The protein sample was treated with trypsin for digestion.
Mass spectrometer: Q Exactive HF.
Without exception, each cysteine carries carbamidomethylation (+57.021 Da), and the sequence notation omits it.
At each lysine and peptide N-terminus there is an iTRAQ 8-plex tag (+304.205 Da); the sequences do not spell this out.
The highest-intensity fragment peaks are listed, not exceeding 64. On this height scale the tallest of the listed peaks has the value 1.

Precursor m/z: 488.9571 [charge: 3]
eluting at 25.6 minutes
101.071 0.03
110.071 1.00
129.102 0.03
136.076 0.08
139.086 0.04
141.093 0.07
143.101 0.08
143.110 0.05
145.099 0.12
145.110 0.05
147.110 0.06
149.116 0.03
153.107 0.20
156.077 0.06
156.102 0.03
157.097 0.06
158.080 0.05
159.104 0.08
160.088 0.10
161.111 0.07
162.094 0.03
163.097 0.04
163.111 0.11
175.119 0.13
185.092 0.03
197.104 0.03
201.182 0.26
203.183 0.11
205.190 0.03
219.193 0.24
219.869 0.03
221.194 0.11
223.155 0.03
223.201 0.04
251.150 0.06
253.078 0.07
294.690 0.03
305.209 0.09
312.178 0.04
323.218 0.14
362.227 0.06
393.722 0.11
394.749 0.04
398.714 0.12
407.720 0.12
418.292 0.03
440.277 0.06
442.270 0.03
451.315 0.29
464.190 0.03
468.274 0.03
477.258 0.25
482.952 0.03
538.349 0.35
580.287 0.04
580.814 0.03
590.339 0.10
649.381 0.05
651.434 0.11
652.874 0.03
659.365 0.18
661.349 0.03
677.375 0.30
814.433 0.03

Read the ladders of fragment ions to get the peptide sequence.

With m/z 488.9571 and charge 3+, the precursor has a neutral mass of 1463.849 Da.

y fragments, read from the C-terminus, starting with one water and one proton (19.018):
y1 451.315: +432.297 = K(+304.21)
y2 538.349: +87.034 = S
y3 651.434: +113.085 = L/I
From the final y ion to the full peptide (MH+): 813.42 = an unresolved gap

b ions, from the N-terminus, starting at a proton (1.007):
b2 477.258: +476.251 = a gap consistent with D + G, after taking off the terminal +304.21
b3 590.339: +113.081 = L/I
b4 677.375: +87.036 = S
b5 814.433: +137.058 = H
Step from the last b ion to MH+ less water: 632.41 = an unresolved gap

What the steps support is [476.251]LSHLSK; they leave the rest open. Read L as L or I.

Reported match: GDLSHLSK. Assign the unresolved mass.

The gap of 476.251 is [iTRAQ8plex]-GD, calculated 476.254.
Whole peptide: calculated 1463.856 Da, measured 1463.849.

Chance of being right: 0.99
Assignments: 451.315 y(1) | 538.349 y(2) | 651.434 y(3) | 394.749 y(4)^2 | 477.258 b(2) | 590.339 b(3) | 677.375 b(4) | 814.433 b(5) | 407.720 b(5)^2 | 659.365 b(4)-H2O | 398.714 b(5)-H2O^2 | 649.381 a(4) | 482.952 p-H2O^3 | 223.155 internal HL-CO | 251.150 internal HL | 110.071 Imm-H | 305.209 whole tag